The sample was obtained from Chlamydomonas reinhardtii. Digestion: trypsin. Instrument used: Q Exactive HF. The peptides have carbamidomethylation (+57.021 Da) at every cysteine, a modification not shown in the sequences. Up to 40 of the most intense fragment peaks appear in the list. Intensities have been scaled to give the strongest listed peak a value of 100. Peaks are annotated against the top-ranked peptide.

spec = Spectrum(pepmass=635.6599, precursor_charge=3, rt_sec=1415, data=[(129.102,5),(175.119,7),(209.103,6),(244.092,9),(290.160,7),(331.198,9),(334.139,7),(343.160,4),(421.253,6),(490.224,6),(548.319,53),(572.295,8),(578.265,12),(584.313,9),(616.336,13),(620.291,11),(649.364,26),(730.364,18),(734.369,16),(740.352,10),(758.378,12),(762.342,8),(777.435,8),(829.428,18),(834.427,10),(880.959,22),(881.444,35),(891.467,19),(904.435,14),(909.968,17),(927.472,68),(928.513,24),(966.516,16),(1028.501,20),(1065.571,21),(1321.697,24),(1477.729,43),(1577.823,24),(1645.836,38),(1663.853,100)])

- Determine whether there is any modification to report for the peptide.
  The answer is no.

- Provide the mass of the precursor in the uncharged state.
  Computed: 1903.958 Da. Method: (m/z − 1.00728) × 3.

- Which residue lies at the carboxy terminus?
  Residue: arginine (R).

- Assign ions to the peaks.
  y1 at 175.119, int EGG at 244.092, int GFE at 334.139, y4 at 548.319, b6 at 584.313, b13-NH3^2 at 620.291, y5 at 649.364, y13-H2O^2 at 730.364, y6 at 777.435, y16^2 at 880.959, y8 at 891.467, y15-H2O at 1645.836, y15 at 1663.853

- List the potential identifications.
  SGPSVRPGFEGGQTPLYR
Estimated confidence: 99%
Alternatives: none found

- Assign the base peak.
  What appears at m/z 1663.853 is y15, namely the last 15 residues (SVRPGFEGGQTPLYR), charge 1+.